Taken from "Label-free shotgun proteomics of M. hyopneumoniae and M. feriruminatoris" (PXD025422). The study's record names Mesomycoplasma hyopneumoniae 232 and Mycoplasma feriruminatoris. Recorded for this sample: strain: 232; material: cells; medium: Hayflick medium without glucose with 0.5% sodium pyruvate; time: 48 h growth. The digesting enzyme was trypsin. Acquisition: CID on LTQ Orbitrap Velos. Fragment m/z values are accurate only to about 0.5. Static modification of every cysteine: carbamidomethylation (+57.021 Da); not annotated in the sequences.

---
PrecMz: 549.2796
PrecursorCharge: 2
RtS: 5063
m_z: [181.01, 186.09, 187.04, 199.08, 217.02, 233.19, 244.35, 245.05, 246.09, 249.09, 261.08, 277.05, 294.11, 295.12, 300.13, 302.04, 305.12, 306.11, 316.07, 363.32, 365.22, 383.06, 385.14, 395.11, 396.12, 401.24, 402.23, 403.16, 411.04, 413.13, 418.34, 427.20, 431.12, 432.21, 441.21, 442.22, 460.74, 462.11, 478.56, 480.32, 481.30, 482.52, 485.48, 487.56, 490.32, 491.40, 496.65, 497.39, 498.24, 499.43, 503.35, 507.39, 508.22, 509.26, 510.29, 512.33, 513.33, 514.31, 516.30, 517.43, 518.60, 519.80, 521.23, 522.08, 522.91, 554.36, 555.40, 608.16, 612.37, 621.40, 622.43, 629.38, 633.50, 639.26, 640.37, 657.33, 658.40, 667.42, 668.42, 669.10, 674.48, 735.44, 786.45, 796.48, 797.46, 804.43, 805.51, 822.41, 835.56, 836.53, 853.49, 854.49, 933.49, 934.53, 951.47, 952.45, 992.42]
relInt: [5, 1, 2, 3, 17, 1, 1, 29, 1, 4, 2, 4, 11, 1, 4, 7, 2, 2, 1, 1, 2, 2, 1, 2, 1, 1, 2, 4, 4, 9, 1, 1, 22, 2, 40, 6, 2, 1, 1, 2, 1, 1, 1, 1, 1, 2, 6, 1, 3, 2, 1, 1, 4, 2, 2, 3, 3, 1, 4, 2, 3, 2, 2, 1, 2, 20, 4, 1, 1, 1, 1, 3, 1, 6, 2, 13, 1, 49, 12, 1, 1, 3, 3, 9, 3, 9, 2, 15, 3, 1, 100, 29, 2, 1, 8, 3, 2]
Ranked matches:
#1 DEGEIIFFK: 50%
#2 DEGEILFFK: 50%
These differ only by I and L, which have the same mass.
Observed mass: 1096.545 Da
Annotation, taking the likeliest candidate: a2 = 217.02, b2 = 245.05, y2 = 294.11, b3 = 302.04, a4 = 403.16, b4-H2O = 413.13, b4 = 431.12, b4 M+1 = 432.21, y3 = 441.21, y3 M+1 = 442.22, y4 = 554.36, y4 M+1 = 555.40, b6-H2O = 639.26, b6-H2O M+1 = 640.37, b6 = 657.33, b6 M+1 = 658.40, y5 = 667.42, y5 M+1 = 668.42, b7-H2O = 786.45, y6 = 796.48, y6 M+1 = 797.46, b7 = 804.43, b7 M+1 = 805.51, y7-H2O = 835.56, y7-H2O M+1 = 836.53, y7 = 853.49, y7 M+1 = 854.49, b8-H2O = 933.49, b8-H2O M+1 = 934.53, b8 = 951.47, b8 M+1 = 952.45